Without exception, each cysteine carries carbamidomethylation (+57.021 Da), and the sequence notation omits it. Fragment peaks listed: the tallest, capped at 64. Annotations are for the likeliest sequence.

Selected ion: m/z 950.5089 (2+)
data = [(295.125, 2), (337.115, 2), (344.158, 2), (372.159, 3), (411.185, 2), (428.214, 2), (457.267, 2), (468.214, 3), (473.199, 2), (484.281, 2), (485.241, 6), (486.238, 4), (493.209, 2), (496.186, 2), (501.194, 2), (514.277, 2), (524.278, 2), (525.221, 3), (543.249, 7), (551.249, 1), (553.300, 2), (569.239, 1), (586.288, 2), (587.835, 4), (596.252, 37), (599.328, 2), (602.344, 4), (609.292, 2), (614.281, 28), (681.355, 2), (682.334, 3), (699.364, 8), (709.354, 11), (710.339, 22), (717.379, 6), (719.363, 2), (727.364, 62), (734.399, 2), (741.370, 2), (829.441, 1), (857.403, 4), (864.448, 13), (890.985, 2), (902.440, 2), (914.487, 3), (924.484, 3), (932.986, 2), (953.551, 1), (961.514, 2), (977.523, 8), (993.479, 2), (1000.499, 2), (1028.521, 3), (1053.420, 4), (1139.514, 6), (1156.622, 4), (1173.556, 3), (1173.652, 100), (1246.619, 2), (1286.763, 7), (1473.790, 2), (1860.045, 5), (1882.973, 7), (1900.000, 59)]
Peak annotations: 602.344 = y5, 717.379 = y6, 864.448 = y7, 977.523 = y8, 1173.652 = y10, 829.441 = y15^2, 543.249 = b5, 614.281 = b6, 727.364 = b7, 699.364 = y6-H2O, 1156.622 = y10-NH3, 411.185 = b4-H2O, 525.221 = b5-H2O, 709.354 = b7-H2O, 710.339 = b7-NH3, 586.288 = a6, 1900.000 = precursor, 428.214 = int ENAI
ID: EIGENAIPVIFDLNDLK
How sure: 99%
Calculated monoisotopic mass: 1898.9989 Da
Precursor error: +2.3 ppm
Share of listed intensity explained: 69%
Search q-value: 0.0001
Species: Flavobacterium johnsoniae
Precursor neutral mass: 1899.003 Da
Order not shown by the fragments: E1-I2, G3-N5, P8-V9, L13-K17

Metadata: Organism: Flavobacterium johnsoniae. Outer membrane fractions of Flavobacterium johnsoniae wild type and lolA1 or lolB1 deletion strains grown in rich CYE medium were compared by label-free proteomics. The aim was to see which outer membrane proteins and lipoproteins, especially gliding and Type IX secretion components, depend on LolA1 and LolB1. The proteins were cleaved with trypsin. Run on timsTOF Pro.